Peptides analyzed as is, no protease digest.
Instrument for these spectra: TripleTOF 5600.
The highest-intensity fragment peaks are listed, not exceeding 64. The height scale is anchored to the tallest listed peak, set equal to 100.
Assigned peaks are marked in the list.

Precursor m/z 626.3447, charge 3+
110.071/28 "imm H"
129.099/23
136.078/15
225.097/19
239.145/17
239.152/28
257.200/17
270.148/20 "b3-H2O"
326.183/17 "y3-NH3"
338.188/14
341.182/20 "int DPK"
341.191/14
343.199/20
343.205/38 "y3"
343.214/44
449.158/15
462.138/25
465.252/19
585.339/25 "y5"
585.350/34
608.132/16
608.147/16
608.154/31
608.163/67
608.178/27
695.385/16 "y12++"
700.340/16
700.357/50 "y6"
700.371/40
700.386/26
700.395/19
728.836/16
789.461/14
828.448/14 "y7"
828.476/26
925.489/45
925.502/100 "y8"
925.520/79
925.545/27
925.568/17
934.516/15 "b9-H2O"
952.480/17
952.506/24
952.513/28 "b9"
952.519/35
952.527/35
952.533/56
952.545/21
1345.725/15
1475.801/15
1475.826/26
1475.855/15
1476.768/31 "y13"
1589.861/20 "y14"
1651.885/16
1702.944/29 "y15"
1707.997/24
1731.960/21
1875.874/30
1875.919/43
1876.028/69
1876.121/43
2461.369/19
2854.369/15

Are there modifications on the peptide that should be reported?
No modifications to list.

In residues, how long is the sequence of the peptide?
17 residues long.

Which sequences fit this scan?
SSLLSHLVDPKDLEPRA - confident, 99%

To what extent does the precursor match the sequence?
Referenced to the computed m/z of 626.3424, the error is +3.6 ppm.

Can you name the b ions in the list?
b9.

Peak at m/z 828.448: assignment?
Peak m/z 828.448 -> y7: the last 7 residues (KDLEPRA), charge 1+.